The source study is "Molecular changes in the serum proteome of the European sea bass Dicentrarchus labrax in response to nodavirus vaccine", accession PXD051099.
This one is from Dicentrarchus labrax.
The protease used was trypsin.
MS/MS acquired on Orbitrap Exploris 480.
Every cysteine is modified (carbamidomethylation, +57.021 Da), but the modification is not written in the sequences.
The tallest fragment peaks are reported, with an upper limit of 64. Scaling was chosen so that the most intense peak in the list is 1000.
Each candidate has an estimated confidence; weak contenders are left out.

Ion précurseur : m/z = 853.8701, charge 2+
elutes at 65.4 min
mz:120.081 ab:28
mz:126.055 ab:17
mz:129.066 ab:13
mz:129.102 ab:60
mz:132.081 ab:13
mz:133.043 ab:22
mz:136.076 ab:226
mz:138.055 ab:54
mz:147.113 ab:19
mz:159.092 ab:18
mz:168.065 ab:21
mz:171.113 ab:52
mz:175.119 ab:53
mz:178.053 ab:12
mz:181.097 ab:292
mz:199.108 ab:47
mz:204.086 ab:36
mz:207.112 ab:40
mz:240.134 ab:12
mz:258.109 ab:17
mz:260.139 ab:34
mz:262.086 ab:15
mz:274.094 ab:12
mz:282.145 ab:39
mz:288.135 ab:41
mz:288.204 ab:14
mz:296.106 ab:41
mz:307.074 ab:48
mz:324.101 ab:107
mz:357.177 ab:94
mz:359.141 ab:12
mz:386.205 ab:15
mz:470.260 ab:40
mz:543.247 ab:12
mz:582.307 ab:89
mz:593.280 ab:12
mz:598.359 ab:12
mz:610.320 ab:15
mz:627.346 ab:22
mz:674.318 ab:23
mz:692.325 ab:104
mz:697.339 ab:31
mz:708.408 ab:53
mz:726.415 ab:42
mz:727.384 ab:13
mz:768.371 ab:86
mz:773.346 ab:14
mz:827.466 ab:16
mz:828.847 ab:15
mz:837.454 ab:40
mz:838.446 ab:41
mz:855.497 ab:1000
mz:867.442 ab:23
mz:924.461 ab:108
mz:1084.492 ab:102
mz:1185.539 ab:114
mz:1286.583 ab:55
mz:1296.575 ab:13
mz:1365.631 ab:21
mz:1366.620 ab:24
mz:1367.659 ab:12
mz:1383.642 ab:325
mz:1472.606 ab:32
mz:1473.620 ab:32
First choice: YCPTTCGVADYMLR
Confidence: very strong
Modified residues: only the fixed ones | Precursor mass error: -0.3 ppm | Matched intensity: 38% | Backbone bonds with an ion: 11 of 13 | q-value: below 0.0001
Fragment assignments: imm. C(cam) 133.043 | imm. Y 136.076 | y1 175.119 | y2 288.204 | a2 296.106 | b2 324.101 | internal-CPT 359.141 | y4 582.307 | y12^2 692.325 | y5 697.339 | y6 768.371 | y7 867.442 | y8 924.461 | y9 1084.492 | y10 1185.539 | y11 1286.583 | y12-H2O 1365.631 | y12-NH3 1366.620 | y12 1383.642